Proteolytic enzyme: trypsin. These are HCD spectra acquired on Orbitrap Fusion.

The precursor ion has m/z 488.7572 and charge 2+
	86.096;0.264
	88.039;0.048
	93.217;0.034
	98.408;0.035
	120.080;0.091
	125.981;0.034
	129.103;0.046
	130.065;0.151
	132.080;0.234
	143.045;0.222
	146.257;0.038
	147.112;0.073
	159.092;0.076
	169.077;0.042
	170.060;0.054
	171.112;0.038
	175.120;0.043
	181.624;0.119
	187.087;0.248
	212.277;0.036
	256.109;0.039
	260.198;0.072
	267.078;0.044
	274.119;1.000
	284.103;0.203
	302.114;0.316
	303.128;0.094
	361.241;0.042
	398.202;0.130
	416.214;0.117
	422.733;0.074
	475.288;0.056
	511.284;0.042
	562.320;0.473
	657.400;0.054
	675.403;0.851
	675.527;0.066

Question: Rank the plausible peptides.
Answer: DWLSNTLK
Probability correct: 99%

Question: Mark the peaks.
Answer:
86.096,imm(L/I)
88.039,a1
129.103,y1-H2O
147.112,y1
159.092,imm(W)
260.198,y2
274.119,a2
284.103,b2-H2O
302.114,b2
303.128,SNT internal
361.241,y3
416.214,LSNT internal
422.733,y7-NH3²⁺
475.288,y4
562.320,y5
657.400,y6-H2O
675.403,y6

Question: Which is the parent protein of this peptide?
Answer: ADP-ribosylation factor 3 (ARF3, P40940), residues 171 to 178.